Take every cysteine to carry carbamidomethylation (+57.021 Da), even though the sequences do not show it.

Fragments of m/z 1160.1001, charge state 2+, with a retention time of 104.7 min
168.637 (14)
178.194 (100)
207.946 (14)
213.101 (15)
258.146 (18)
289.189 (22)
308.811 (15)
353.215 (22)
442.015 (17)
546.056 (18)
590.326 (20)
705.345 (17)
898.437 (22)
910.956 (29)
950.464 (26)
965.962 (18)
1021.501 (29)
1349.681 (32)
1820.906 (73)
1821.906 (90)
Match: VASIQPGGFLTNIAGTSDKWEK (confidence 0.90)
Modified residues: none
Calculated monoisotopic mass: 2318.1907 Da
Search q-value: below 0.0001
Protein match: 17-beta-hydroxysteroid dehydrogenase type 2 (HSD17B2, P37059)
Order taken from the database: V1-S3, I4-Q5, P6-L10, T11-I13, G15-S17, K19-K22
Interpreted peaks: 258.15 = b3, 353.22 = b4-H2O, 590.33 = y4, 705.35 = y5, 910.96 = y17++, 950.46 = y8, 1021.50 = y9, 1349.68 = y12, 1820.91 = y17, 1821.91 = y17 isotope

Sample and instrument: Sample organism: Homo sapiens. Experimental condition: material: retinal pigment epithelium, organelle-enriched fraction; clinical group: no AMD (Minnesota Grading System stage 1). The peptides result from digestion with trypsin. The experiment used Orbitrap Fusion Lumos as its mass spectrometer.